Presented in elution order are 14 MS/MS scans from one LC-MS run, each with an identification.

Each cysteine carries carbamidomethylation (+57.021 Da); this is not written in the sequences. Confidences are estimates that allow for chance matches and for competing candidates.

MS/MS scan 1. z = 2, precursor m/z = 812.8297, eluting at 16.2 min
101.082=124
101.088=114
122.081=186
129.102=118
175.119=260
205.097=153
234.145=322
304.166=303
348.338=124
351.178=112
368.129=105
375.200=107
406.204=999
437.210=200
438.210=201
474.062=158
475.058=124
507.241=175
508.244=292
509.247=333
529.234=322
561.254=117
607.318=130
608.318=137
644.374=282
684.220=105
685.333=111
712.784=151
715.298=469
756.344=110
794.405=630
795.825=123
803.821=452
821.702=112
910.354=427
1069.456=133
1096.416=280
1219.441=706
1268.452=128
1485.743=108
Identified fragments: 175.119 = y1+ +R, 406.204 = y4+ +GSS, 910.354 = y8+, 1096.416 = y10+ +AD, 1268.452 = y12+ +GD, 712.784 = y13++ +R, 529.234 = b5+, 715.298 = b7+ +AD, 1219.441 = b11+, 803.821 = parent-H2O++
Leading candidate: AERGDADEEMDGSSR (confidence 0.90)
Calculated monoisotopic mass: 1623.6431 Da
Error: +1.1 ppm
Measured neutral mass: 1623.645 Da
Order not fixed by the main ion series: A1-E2, G4-D5, A6-D7, E8-D11, G12-S14

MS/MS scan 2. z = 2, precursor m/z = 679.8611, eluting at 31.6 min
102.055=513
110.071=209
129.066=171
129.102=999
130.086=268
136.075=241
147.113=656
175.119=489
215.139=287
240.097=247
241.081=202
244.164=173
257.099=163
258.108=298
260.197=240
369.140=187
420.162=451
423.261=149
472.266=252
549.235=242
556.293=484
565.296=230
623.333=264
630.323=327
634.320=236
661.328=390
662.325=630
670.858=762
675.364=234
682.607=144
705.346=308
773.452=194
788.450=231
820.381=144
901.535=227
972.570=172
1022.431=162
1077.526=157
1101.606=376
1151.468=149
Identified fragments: 147.113 = y1+ +K, 675.364 = y6+, 788.450 = y7+ +I, 901.535 = y8+ +L, 972.570 = y9+ +A, 1101.606 = y10+ +E, 258.108 = b2+ +EQ, 129.102 = y1-H2O+, 130.086 = y1-NH3+, 240.097 = b2-H2O+, 241.081 = b2-NH3+, 369.140 = b3-H2O+, 102.055 = a1+, 670.858 = parent-H2O++
Leading candidate: EQEALIKEEAAK (confidence 0.99)
Calculated monoisotopic mass: 1357.7089 Da
Error: -0.9 ppm
Measured neutral mass: 1357.708 Da
Order not fixed by the main ion series: E1-Q2, K7-A11

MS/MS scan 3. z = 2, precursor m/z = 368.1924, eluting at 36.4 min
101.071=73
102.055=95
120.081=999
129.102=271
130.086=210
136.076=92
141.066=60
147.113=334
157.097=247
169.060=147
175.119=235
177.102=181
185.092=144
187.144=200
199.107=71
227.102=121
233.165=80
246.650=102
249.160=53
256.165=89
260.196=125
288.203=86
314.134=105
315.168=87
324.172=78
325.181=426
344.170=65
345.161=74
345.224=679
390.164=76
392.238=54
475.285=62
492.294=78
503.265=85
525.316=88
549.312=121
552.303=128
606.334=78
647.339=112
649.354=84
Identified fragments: 175.119 = y1+ +R, 288.203 = y2+ +L, 345.224 = y3+ +G, 492.294 = y4+ +F, 246.650 = y4++, 549.312 = y5+ +G, 606.334 = y6+ +G, 169.060 = b2-H2O+, 102.055 = a1+, 120.081 = immonium F
Leading candidate: EGGFGLR (confidence 0.99)
Calculated monoisotopic mass: 734.3711 Da
Error: -1.2 ppm
Measured neutral mass: 734.370 Da
Order not fixed by the main ion series: none

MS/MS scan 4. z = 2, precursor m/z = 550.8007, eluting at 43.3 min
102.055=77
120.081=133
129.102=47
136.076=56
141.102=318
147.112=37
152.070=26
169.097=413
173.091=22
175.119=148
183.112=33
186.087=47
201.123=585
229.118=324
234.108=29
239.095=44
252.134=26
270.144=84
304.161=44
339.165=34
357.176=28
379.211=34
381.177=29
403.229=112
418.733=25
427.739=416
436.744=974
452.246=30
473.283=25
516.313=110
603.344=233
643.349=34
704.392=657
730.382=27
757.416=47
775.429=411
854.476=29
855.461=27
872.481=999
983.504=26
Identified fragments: 175.119 = y1+ +R, 304.161 = y2+ +E, 403.229 = y3+ +V, 516.313 = y4+ +I, 603.344 = y5+ +S, 704.392 = y6+ +T, 775.429 = y7+ +A, 872.481 = y8+ +P, 436.744 = y8++, 229.118 = b2+ +VE, 757.416 = y7-H2O+, 379.211 = y7-H2O++, 854.476 = y8-H2O+, 855.461 = y8-NH3+, 427.739 = y8-H2O++, 201.123 = a2+, 141.102 = internal PA-CO, 169.097 = internal PA, 173.091 = internal AT, 252.134 = internal PAT-H2O, 270.144 = internal PAT, 357.176 = internal PATS, 102.055 = immonium E
Leading candidate: VEPATSIVER (confidence 0.99)
Calculated monoisotopic mass: 1099.5873 Da
Error: -0.4 ppm
Measured neutral mass: 1099.587 Da
Order not fixed by the main ion series: V1-E2

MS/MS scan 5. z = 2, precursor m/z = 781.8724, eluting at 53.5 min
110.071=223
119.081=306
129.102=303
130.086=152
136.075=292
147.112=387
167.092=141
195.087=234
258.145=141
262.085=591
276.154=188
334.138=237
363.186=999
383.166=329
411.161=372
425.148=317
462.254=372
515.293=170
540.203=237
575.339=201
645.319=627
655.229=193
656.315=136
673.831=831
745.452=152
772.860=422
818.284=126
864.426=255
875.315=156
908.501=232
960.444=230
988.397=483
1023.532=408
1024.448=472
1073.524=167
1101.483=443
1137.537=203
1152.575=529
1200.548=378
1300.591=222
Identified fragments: 147.112 = y1+ +K, 276.154 = y2+ +E, 363.186 = y3+ +S, 462.254 = y4+ +V, 575.339 = y5+ +L, 908.501 = y8+ +YGL, 1023.532 = y9+ +D, 1152.575 = y10+ +E, 645.319 = y11++ +H, 673.831 = y12++ +G, 411.161 = b4+, 540.203 = b5+ +E, 655.229 = b6+ +D, 818.284 = b7+ +Y, 875.315 = b8+ +G, 988.397 = b9+ +L, 1101.483 = b10+ +L, 1200.548 = b11+ +V, 129.102 = y1-H2O+, 130.086 = y1-NH3+, 258.145 = y2-H2O+, 383.166 = a4+, 772.860 = parent-H2O++, 167.092 = internal GH-CO, 195.087 = internal GH, 110.071 = immonium H, 136.075 = immonium Y
Leading candidate: SEGHEDYGLLVSEK (confidence 0.99)
Calculated monoisotopic mass: 1561.7260 Da
Error: +2.7 ppm
Measured neutral mass: 1561.730 Da
Order not fixed by the main ion series: S1-E2
Likely interfering peptide: TCYLCTTM(+15.99)GPSVR/2 at m/z 781.34, with 262.085 = b2+, 425.148 = b3+, 515.293 = y5+, 864.426 = y8+, 1024.448 = y9+, 1137.537 = y10+, 1300.591 = y11+

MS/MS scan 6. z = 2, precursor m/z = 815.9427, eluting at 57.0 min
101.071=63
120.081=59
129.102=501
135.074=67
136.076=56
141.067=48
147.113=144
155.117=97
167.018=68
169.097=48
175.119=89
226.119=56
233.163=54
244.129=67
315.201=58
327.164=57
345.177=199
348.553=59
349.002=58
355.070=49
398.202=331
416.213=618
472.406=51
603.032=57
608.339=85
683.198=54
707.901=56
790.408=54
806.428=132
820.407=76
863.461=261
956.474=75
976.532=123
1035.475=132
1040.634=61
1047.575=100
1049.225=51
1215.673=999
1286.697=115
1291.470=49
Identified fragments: 147.113 = y1+ +K, 806.428 = y7+, 863.461 = y8+ +G, 976.532 = y9+ +L, 1047.575 = y10+ +A, 1215.673 = y12+ +PA, 608.339 = y12++, 1286.697 = y13+ +A, 707.901 = y14++ +K, 345.177 = b3+ +TDK, 416.213 = b4+ +A, 129.102 = y1-H2O+, 327.164 = b3-H2O+, 398.202 = b4-H2O+, 169.097 = internal AP, 244.129 = internal DK, 101.071 = immonium Q, 136.076 = immonium Y
Leading candidate: TDKAPAALGPYSQAIK (confidence 0.99)
Calculated monoisotopic mass: 1629.8726 Da
Error: -1.1 ppm
Measured neutral mass: 1629.871 Da
Order not fixed by the main ion series: T1-D2, P5-A6, P10-I15

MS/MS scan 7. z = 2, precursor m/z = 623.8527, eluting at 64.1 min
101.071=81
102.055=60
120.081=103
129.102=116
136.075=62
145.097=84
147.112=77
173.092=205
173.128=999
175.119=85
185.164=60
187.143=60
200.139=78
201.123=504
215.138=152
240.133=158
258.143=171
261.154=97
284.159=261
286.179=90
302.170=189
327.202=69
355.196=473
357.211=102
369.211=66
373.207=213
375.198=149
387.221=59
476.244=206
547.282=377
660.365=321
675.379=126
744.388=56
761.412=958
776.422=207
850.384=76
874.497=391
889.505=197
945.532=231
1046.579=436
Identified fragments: 147.112 = y1+ +K, 261.154 = y3+ +GG, 375.198 = y4+ +N, 476.244 = y5+ +T, 547.282 = y6+ +A, 660.365 = y7+ +L, 761.412 = y8+ +T, 874.497 = y9+ +I, 945.532 = y10+ +A, 1046.579 = y11+ +T, 201.123 = b2+ +SI, 302.170 = b3+ +T, 373.207 = b4+ +A, 129.102 = y1-H2O+, 744.388 = y8-NH3+, 284.159 = b3-H2O+, 355.196 = b4-H2O+, 173.128 = a2+, 145.097 = internal TA-CO, 173.092 = internal TA, 187.143 = internal IT-CO, 215.138 = internal IT, 387.221 = internal TAIT
Leading candidate: SITAITLATNGGK (confidence 0.99)
Calculated monoisotopic mass: 1245.6929 Da
Error: -1.6 ppm
Measured neutral mass: 1245.691 Da
Order not fixed by the main ion series: S1-I2

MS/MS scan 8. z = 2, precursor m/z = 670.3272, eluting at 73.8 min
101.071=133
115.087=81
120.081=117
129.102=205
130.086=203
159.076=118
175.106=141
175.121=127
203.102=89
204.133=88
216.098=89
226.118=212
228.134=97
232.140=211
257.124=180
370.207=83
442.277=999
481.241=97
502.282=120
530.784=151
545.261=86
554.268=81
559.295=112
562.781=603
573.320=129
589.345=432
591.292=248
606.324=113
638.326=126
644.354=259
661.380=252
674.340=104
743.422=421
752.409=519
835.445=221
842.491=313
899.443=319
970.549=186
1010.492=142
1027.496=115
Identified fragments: 175.121 = y1+ +R, 232.140 = y2+ +G, 442.277 = y4+ +PL, 589.345 = y5+ +F, 752.409 = y6+ +Y, 899.443 = y7+ +M(+15.99), 1027.496 = y8+ +Q, 562.781 = y9++ +P, 591.292 = y10++ +G, 159.076 = b2+ +TG, 216.098 = b3+ +G, 835.445 = y7-CH4SO+, 530.784 = y9-CH4SO++, 554.268 = y9-NH3++, 559.295 = y10-CH4SO++, 638.326 = parent-CH4SO++, 226.118 = internal PQ, 101.071 = immonium Q, 120.081 = immonium F
Leading candidate: TGGPQM(+15.99)YFPLGR (confidence 0.99)
Calculated monoisotopic mass: 1338.6391 Da
Error: +0.6 ppm
Measured neutral mass: 1338.640 Da
Order not fixed by the main ion series: T1-G2, P9-L10
Likely interfering peptide: QGALQVVAAPMVR/2 at m/z 670.38, with 257.124 = b3+, 370.207 = b4+, 502.282 = y4+, 573.320 = y5+, 644.354 = y6+, 743.422 = y7+, 842.491 = y8+, 970.549 = y9+

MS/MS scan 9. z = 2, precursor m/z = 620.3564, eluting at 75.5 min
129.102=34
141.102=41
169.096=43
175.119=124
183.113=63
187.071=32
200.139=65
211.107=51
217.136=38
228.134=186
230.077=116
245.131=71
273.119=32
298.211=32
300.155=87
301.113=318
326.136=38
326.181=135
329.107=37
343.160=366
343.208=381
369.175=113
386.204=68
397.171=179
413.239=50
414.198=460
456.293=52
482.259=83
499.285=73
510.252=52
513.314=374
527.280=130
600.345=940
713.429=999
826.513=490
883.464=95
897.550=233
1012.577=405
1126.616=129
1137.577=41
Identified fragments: 175.119 = y1+ +R, 343.208 = y3+ +PA, 456.293 = y4+ +I, 513.314 = y5+ +G, 600.345 = y6+ +S, 713.429 = y7+ +L, 826.513 = y8+ +L, 897.550 = y9+ +A, 1012.577 = y10+ +D, 1126.616 = y11+ +N, 228.134 = b2+ +IN, 343.160 = b3+ +D, 414.198 = b4+ +A, 527.280 = b5+ +L, 326.181 = y3-NH3+, 211.107 = b2-NH3+, 326.136 = b3-NH3+, 397.171 = b4-NH3+, 510.252 = b5-NH3+, 200.139 = a2+, 386.204 = a4+, 499.285 = a5+, 141.102 = internal PA-CO, 169.096 = internal PA, 187.071 = internal DA, 230.077 = internal ND, 298.211 = internal ALL, 300.155 = internal DAL, 301.113 = internal NDA, 413.239 = internal DALL
Leading candidate: INDALLSGIPAR (confidence 0.99)
Calculated monoisotopic mass: 1238.6983 Da
Error: -0.0 ppm
Measured neutral mass: 1238.698 Da
Order not fixed by the main ion series: P10-A11

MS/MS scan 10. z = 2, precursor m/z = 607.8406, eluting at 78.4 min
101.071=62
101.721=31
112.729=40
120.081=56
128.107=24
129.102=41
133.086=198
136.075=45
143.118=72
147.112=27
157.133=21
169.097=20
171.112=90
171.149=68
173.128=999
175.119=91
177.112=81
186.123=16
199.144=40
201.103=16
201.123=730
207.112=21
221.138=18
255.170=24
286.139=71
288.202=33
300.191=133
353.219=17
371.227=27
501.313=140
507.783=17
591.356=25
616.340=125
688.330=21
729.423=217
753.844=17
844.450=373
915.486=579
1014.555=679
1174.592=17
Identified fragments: 175.119 = y1+ +R, 288.202 = y2+ +I, 501.313 = y4+ +NV, 616.340 = y5+ +D, 729.423 = y6+ +L, 844.450 = y7+ +D, 915.486 = y8+ +A, 1014.555 = y9+ +V, 507.783 = y9++, 201.123 = b2+ +TV, 300.191 = b3+ +V, 371.227 = b4+ +A, 353.219 = b4-H2O+, 173.128 = a2+, 143.118 = internal VA-CO, 171.112 = internal VA, 171.149 = internal VV-CO, 199.144 = internal VV, 286.139 = internal VAD
Leading candidate: TVVADLDNVIR (confidence 0.99)
Calculated monoisotopic mass: 1213.6667 Da
Error: -0.0 ppm
Measured neutral mass: 1213.667 Da
Order not fixed by the main ion series: T1-V2, N8-V9

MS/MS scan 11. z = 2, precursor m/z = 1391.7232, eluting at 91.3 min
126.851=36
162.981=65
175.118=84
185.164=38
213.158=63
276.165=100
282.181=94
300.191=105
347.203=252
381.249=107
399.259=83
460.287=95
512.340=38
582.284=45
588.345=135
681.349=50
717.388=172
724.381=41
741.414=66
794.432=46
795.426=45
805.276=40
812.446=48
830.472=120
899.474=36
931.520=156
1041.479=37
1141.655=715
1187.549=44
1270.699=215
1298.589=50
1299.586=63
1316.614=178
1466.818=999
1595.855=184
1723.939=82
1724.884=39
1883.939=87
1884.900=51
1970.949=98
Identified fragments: 175.118 = y1+ +R, 276.165 = y2+ +T, 347.203 = y3+ +A, 460.287 = y4+ +I, 588.345 = y5+ +Q, 717.388 = y6+ +E, 830.472 = y7+ +L, 931.520 = y8+ +T, 1141.655 = y10+ +PL, 1270.699 = y11+ +E, 1466.818 = y13+ +PV, 1595.855 = y14+ +E, 1723.939 = y15+ +Q, 1883.939 = y16+ +C, 213.158 = b2+ +VL, 300.191 = b3+ +S, 399.259 = b4+ +V, 512.340 = b5+ +L, 741.414 = b7+ +ND, 812.446 = b8+ +A, 899.474 = b9+ +S, 1316.614 = b12+ +CQE, 282.181 = b3-H2O+, 381.249 = b4-H2O+, 724.381 = b7-NH3+, 794.432 = b8-H2O+, 795.426 = b8-NH3+, 1298.589 = b12-H2O+, 1299.586 = b12-NH3+, 185.164 = a2+
Leading candidate: VLSVLNDASCQEPVEPLTLEQIATR (confidence 0.99)
Calculated monoisotopic mass: 2781.4219 Da
Error: +3.6 ppm
Measured neutral mass: 2781.432 Da
Order not fixed by the main ion series: V1-L2, N6-D7, P13-V14, P16-L17

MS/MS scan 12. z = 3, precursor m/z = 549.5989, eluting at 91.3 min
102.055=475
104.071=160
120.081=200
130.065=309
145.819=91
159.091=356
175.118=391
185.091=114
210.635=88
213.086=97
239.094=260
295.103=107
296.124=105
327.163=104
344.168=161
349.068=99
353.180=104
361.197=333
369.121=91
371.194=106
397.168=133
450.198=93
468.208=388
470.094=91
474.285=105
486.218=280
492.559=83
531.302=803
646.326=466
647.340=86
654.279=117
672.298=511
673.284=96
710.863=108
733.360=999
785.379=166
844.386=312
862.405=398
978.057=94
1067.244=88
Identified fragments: 175.118 = y1+ +R, 361.197 = y2+ +W, 474.285 = y3+ +L, 531.302 = y4+ +G, 646.326 = y5+ +D, 733.360 = y6+ +S, 862.405 = y7+ +E, 213.086 = b2+ +DP, 486.218 = b5+ +TTA, 672.298 = b6+ +W, 785.379 = b7+ +L, 344.168 = y2-NH3+, 844.386 = y7-H2O+, 296.124 = b3-H2O+, 397.168 = b4-H2O+, 468.208 = b5-H2O+, 654.279 = b6-H2O+, 185.091 = a2+, 371.194 = internal PTTA, 102.055 = immonium E, 159.091 = immonium W
Leading candidate: DPTTAWLESDGLWR (confidence 0.99)
Calculated monoisotopic mass: 1645.7736 Da
Error: +0.7 ppm
Measured neutral mass: 1645.775 Da
Order not fixed by the main ion series: D1-P2, T3-A5

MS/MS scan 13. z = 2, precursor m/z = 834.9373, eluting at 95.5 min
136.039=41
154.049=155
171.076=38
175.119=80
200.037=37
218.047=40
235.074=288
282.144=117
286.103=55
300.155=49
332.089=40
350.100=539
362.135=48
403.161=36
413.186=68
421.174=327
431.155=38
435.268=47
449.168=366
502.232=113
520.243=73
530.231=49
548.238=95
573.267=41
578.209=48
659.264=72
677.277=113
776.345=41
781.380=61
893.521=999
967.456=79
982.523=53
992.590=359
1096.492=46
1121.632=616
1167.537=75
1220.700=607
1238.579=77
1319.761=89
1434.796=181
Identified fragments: 175.119 = y1+ +R, 435.268 = y3+ +FI, 893.521 = y7+, 992.590 = y8+ +V, 1121.632 = y9+ +E, 1220.700 = y10+ +V, 1319.761 = y11+ +V, 1434.796 = y12+ +D, 235.074 = b2+ +SM(+15.99), 350.100 = b3+ +D, 449.168 = b4+ +V, 548.238 = b5+ +V, 677.277 = b6+ +E, 776.345 = b7+ +V, 171.076 = b2-CH4SO+, 286.103 = b3-CH4SO+, 332.089 = b3-H2O+, 431.155 = b4-H2O+, 530.231 = b5-H2O+, 659.264 = b6-H2O+, 421.174 = a4+, 520.243 = a5+, 362.135 = internal M(+15.99)DV
Leading candidate: SM(+15.99)DVVEVPTFLFIR (confidence 0.99)
Calculated monoisotopic mass: 1667.8593 Da
Error: +0.5 ppm
Measured neutral mass: 1667.860 Da
Order not fixed by the main ion series: S1-M2, P8-L11, F12-I13

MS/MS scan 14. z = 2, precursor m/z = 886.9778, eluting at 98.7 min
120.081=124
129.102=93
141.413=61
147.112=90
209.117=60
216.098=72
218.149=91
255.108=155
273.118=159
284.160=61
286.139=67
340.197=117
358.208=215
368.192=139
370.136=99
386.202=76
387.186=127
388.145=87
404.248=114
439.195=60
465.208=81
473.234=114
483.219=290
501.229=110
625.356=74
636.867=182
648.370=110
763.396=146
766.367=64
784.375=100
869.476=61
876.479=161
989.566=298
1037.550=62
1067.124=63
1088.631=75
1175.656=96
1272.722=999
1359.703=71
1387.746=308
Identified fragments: 147.112 = y1+ +K, 218.149 = y2+ +A, 404.248 = y4+ +SV, 648.370 = y6+ +MI, 763.396 = y7+ +D, 876.479 = y8+ +L, 989.566 = y9+ +L, 1088.631 = y10+ +V, 1175.656 = y11+ +S, 1272.722 = y12+ +P, 636.867 = y12++, 1387.746 = y13+ +D, 216.098 = b3+ +GGT, 273.118 = b4+ +G, 386.202 = b5+ +L, 501.229 = b6+ +D, 784.375 = b9+ +PSV, 129.102 = y1-H2O+, 255.108 = b4-H2O+, 368.192 = b5-H2O+, 483.219 = b6-H2O+, 766.367 = b9-H2O+, 358.208 = a5+, 473.234 = a6+, 284.160 = internal PSV, 286.139 = internal GLD, 387.186 = internal TGLD, 625.356 = internal PSVLLD
Leading candidate: GGTGLDPSVLLDMISVAK (confidence 0.99)
Calculated monoisotopic mass: 1771.9390 Da
Error: +1.2 ppm
Measured neutral mass: 1771.941 Da
Order not fixed by the main ion series: G1-T3, M13-I14, S15-V16

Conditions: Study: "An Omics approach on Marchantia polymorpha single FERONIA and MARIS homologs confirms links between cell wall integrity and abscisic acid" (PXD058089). Organism of origin: Marchantia polymorpha. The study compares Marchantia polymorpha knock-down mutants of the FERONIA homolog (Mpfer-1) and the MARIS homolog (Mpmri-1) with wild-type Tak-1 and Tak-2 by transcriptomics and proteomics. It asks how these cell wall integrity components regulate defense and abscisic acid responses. The sample: run type: fraction series; material: thallus with rhizoids; pooled conditions: Tak-1, Tak-2, Mpfer-1, Mpmri-1; extract: strong cation exchange fractionation; fraction: SCX fraction 6. The enzyme used for digestion was trypsin. The instrument was Q Exactive Plus, and the fragmentation method was HCD.